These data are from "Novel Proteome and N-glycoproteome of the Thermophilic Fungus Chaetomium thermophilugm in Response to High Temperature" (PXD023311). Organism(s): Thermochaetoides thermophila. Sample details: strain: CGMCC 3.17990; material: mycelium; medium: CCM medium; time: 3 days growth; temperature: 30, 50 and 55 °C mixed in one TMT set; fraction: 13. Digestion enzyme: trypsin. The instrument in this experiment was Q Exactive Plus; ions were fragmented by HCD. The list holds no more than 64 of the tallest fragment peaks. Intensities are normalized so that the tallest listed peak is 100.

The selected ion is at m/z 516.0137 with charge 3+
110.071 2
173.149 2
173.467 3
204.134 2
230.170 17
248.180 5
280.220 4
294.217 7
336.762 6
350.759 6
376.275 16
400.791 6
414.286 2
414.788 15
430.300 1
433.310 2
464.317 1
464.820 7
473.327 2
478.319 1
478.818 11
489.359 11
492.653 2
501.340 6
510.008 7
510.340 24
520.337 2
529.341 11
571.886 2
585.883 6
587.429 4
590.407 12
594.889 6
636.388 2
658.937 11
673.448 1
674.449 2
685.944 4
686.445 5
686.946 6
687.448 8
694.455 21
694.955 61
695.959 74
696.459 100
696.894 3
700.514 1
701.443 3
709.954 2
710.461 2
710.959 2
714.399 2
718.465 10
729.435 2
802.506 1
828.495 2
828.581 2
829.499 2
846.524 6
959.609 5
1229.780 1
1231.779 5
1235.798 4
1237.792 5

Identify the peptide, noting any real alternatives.
(tmt)-K(tmt)LQQTLK(tmt), probability 99%

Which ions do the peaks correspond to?
376.275 [y1]; 489.359 [y2]; 590.407 [y3]; 718.465 [y4]; 846.524 [y5]; 959.609 [y6]; 587.429 [b1]; 294.217 [b1(2+)]; 700.514 [b2]; 350.759 [b2(2+)]; 414.788 [b3(2+)]; 478.818 [b4(2+)]; 529.341 [b5(2+)]; 585.883 [b6(2+)]; 701.443 [y4-NH3]; 829.499 [y5-NH3]; 520.337 [b5-H2O(2+)]; 510.008 [precursor-H2O(3+)]; 510.340 [precursor-NH3(3+)]; 230.170 [tag ion]

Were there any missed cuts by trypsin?
Cleavage was missed after K1, for a total of 1.

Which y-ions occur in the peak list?
y1, y2, y3, y4, y5 and y6.

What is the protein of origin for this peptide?
Nascent polypeptide-associated complex subunit beta (CTHT_0014390, G0S1Q0, Chaetomium thermophilum), residues 78 to 84.